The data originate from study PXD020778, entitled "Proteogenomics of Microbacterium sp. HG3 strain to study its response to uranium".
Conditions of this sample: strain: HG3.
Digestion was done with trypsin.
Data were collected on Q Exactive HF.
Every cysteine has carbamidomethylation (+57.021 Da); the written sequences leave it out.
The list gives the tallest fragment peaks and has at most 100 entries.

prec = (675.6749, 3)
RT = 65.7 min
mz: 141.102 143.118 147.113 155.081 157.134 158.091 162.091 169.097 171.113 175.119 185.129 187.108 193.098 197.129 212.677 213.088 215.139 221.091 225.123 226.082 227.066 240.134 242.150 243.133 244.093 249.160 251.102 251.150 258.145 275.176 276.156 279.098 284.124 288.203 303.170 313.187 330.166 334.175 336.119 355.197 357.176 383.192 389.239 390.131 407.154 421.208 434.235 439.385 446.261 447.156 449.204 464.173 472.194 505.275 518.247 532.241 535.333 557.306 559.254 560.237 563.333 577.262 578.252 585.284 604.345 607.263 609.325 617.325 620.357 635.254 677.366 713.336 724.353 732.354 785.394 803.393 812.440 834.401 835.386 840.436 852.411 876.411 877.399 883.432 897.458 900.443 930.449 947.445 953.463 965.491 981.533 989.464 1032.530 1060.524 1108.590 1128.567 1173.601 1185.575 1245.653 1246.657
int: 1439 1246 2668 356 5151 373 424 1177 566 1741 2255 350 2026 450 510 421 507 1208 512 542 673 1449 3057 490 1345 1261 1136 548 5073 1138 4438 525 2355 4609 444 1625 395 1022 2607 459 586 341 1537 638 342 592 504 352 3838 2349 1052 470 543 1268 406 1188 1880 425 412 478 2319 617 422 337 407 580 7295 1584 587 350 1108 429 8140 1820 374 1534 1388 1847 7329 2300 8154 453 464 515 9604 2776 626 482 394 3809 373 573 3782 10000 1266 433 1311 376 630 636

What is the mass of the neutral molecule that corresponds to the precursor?
The value is 2024.003 Da, the product of (m/z − 1.00728) and 3.

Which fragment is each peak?
1060.52 = b10 | 897.46 = b9 | 852.41 = y7 | 724.35 = y6 | 835.39 = y7-NH3 | 609.33 = y5 | 157.13 = a2 | 258.15 = y2-H2O | 276.16 = y2 | 446.26 = y4 | 965.49 = y8 | 1032.53 = a10 | 242.15 = int LQ | 147.11 = y1 | 336.12 = int DYG | 563.33 = b5 | 840.44 = b8 | 185.13 = b2 | 193.10 = int GY-CO | 535.33 = a5 | 834.40 = y7-H2O | 313.19 = b3 | 389.24 = y3 | 812.44 = a8 | 244.09 = int QD | 1173.60 = b11 | 143.12 = int GI-CO | 221.09 = int GY | 251.10 = int DY-CO | 677.37 = b7 | 449.20 = int DYGI | 334.18 = int GYL | 620.36 = b6 | 357.18 = int LQD | 171.11 = int GI | 251.15 = int LH | 279.10 = int DY | 225.12 = int IE-H2O | 215.14 = int IE-CO | 243.13 = int IE | 1128.57 = y9 | 1185.58 = y10 | 407.15 = int QDY

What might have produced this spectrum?
ALQLHGGYGYLQDYGIEK
Match confidence: 0.99
Looks chimeric with: SRVVDVEDATADYVASATR, charge 3, m/z 675.67; its peaks: 175.12 = y1 | 434.24 = y4 | 505.28 = y5 | 557.31 = b5 | 604.35 = y6 | 900.44 = b8 | 953.46 = y9